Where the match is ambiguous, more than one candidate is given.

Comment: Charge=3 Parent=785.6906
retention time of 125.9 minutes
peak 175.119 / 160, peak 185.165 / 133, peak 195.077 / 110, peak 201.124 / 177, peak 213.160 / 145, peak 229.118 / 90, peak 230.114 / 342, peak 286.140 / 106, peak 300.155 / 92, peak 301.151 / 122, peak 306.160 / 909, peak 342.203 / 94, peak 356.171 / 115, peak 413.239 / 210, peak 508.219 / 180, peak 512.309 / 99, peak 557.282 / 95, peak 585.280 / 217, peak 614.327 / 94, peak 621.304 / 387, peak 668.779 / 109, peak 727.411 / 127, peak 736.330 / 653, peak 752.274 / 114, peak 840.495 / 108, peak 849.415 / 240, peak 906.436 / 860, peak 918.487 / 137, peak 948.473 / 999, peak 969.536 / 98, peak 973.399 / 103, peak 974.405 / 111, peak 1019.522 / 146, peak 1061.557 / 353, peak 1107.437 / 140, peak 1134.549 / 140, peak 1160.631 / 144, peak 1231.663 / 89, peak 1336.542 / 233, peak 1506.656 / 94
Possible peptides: {"TQAFHPMC[+57.0215]FTDLGIDLSDMR": "high"}
Modifications: carbamidomethylation on C8; Mass error: +0.3 ppm; Share of listed intensity explained: 65%; Backbone bonds with an ion: 13 of 19; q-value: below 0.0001; Species: Ruegeria pomeroyi
Identified fragments:
175.12: y1
201.12: int LS
229.12: int DL
230.11: b2
286.14: int DLG
301.15: b3
306.16: y2
342.20: int IDL
356.17: int AFH
508.22: y4
557.28: a5
585.28: b5
621.30: y5
668.78: b11^2
736.33: y6
752.27: int PMC[+57.0215]FTD
849.42: y7
906.44: y8
973.40: b8
974.41: b8 M+1
1019.52: y9
1134.55: y10
1336.54: b11
1506.66: b13
Probable co-eluting peptide: RSQLELIEQELVSQQSLLDK (3+), giving b5 614.33, b6 727.41, b7 840.50, y8 918.49, b8 969.54

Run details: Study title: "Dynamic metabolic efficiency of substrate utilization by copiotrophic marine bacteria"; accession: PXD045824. Organisms in this study: Alteromonas macleodii and Ruegeria pomeroyi DSS-3. Sample conditions: strain: DSS-3; material: cells; medium: acetate. Proteins were digested with trypsin. Measurements were performed with Orbitrap Fusion as the instrument.